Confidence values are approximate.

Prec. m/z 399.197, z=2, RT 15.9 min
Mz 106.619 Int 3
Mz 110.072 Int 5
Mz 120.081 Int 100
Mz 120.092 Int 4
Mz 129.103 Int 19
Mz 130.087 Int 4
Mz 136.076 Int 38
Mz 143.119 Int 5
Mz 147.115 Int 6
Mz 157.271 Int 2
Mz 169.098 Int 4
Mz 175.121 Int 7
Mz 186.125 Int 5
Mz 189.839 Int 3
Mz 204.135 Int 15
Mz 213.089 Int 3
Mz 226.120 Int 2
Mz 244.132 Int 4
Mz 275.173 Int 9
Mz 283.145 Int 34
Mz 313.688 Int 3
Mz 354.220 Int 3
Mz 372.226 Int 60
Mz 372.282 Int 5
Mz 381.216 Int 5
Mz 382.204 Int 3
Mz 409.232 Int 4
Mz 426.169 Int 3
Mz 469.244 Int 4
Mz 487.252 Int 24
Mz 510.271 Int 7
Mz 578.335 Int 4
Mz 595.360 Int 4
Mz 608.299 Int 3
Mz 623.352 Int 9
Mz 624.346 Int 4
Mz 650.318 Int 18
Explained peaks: 120.081 = Imm-F, 129.103 = y1-H2O, 130.087 = y1-NH3, 136.076 = Imm-Y, 147.115 = y1, 169.098 = PA internal, 186.125 = y2-H2O, 204.135 = y2, 213.089 = DP internal, 226.120 = PAG internal, 244.132 = y5++, 275.173 = y3, 283.145 = a2, 372.226 = y4, 426.169 = b3, 469.244 = y5-H2O, 487.252 = y5, 650.318 = y6
Leading candidate: FYDPAGK, 99%
Modifications: none | Monoisotopic mass: 796.3756 Da | Cleavages seen: 6 of 6 | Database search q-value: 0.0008 | Observed mass: 796.379 Da

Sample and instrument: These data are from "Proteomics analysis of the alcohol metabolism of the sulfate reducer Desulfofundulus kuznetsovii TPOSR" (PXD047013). The sample is from Desulfofundulus sp. TPOSR. The digest was prepared with trypsin. MS instrument: Orbitrap Exploris 480 | fragmentation: HCD.